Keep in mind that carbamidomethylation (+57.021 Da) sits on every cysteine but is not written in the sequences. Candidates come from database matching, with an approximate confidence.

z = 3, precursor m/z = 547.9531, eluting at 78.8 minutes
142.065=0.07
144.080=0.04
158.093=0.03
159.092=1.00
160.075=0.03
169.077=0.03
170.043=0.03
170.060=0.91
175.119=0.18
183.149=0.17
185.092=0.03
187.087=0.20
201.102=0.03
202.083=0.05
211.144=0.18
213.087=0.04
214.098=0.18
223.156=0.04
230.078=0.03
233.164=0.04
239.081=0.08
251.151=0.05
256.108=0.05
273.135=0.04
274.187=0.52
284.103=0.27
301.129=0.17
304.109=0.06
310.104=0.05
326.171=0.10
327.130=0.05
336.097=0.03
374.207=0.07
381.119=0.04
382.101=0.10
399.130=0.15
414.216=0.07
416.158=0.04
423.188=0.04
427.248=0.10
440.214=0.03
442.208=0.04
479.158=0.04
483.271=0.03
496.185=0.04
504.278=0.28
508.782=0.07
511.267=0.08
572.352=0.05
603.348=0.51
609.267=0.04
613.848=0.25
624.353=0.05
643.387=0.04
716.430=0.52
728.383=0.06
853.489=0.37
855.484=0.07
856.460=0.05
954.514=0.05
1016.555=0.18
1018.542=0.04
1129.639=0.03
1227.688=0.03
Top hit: WNDPLYHLVTEVR
Estimated confidence: secure
Mass error: +3.9 ppm; Share of listed intensity explained: 71%; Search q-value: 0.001; Peptide ends: one end was not made by the enzyme; Order not shown by the fragments: T10-E11
Peak annotations:
| m/z | ion |
|---|---|
| 158.093 | y1-NH3 |
| 159.092 | W immonium |
| 175.119 | y1 |
| 183.149 | int PL-CO |
| 185.092 | int DP-CO |
| 202.083 | int ND-CO |
| 211.144 | int PL |
| 213.087 | int DP |
| 223.156 | int HL-CO |
| 230.078 | int ND |
| 251.151 | int HL |
| 273.135 | a2 |
| 274.187 | y2 |
| 284.103 | b2-NH3 |
| 301.129 | b2 |
| 326.171 | int DPL |
| 327.130 | int NDP |
| 374.207 | int PLY |
| 399.130 | b3-NH3 |
| 414.216 | int LYH |
| 416.158 | b3 |
| 427.248 | y7^2+ |
| 440.214 | int NDPL |
| 496.185 | b4-NH3 |
| 504.278 | y4 |
| 508.782 | y8^2+ |
| 511.267 | int PLYH |
| 603.348 | y5 |
| 609.267 | b5-NH3 |
| 613.848 | y10^2+ |
| 624.353 | int PLYHL |
| 716.430 | y6 |
| 728.383 | y12^2+ |
| 853.489 | y7 |
| 1016.555 | y8 |
| 1129.639 | y9 |

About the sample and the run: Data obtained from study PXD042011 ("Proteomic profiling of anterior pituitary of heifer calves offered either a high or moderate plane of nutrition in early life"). Species sampled: Bos taurus. Conditions of this sample: material: anterior pituitary; time: 21 weeks of age. Proteins were digested with trypsin. Instrument: Q Exactive HF (fragmentation by HCD).